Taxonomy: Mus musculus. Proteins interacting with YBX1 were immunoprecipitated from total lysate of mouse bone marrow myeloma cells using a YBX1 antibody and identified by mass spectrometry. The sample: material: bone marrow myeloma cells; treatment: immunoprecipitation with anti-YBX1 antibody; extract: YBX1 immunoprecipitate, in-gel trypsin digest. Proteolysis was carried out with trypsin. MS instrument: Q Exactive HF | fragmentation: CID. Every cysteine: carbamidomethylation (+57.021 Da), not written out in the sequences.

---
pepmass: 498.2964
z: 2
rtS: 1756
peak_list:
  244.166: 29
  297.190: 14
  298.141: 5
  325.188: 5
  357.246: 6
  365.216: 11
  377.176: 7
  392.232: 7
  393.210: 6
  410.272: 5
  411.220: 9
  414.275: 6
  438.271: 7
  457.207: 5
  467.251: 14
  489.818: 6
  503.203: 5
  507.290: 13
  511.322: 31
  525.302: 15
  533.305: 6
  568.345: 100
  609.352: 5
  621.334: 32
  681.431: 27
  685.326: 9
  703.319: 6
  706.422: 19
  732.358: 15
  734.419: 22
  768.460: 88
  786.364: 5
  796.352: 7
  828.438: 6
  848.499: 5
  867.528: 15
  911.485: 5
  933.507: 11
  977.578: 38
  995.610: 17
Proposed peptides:
* QVSIGPGLPK (0.99)
Modifications: none; Monoisotopic mass: 994.5811 Da; Intensity explained: 60%; Bonds covered: 8 of 9; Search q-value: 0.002; Source protein: Unconventional myosin-Ie (Myo1e, E9Q634); Peptide ends: one end was not made by the enzyme; Residues whose order the peaks leave open: P9-K10
Explained peaks: 568.345 = y6 | 768.460 = y8 | 621.334 = b7-H2O | 511.322 = y5 | 244.166 = y2 | 681.431 = y7 | 734.419 = b8-H2O | 867.528 = y9 | 365.216 = internal-PGLP | 411.220 = b4-NH3 | 357.246 = y3 | 414.275 = y4 | 298.141 = b3-NH3 | 325.188 = internal-IGPG